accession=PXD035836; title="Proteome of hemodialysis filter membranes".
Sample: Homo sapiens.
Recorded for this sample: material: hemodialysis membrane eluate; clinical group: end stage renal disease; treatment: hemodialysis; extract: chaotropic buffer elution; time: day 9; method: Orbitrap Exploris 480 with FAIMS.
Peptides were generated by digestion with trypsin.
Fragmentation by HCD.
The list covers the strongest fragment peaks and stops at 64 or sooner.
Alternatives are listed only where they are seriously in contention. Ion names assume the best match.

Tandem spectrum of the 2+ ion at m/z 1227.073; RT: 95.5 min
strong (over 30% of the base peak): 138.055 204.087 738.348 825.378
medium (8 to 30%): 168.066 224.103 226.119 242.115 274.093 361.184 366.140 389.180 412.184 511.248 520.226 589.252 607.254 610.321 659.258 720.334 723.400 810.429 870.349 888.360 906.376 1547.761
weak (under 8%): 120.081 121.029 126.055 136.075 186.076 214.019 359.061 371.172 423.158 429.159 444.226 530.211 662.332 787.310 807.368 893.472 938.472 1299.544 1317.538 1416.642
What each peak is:
y7	738.348
y8 +S	825.378
y9 +L	938.472
y15	1547.761
b8	906.376
b12	1317.538
y7-H2O	720.334
y8-H2O	807.368
b4-H2O	429.159
b5-H2O	530.211
b6-H2O	659.258
b7-H2O	787.310
b8-H2O	888.360
b12-H2O	1299.544
int(SPG-H2O)	224.103
int(SPG)	242.115
int(PGSF)	389.180
int(PGQE)	412.184
int(PGQEV)	511.248
int(PGSFMS)	607.254
int(PGQEVV)	610.321
imm. F	120.081
Candidate peptides:
* ETTDTEQTPGQEVVLSPGSFMSI | 60%
Neutral mass: 2452.131 Da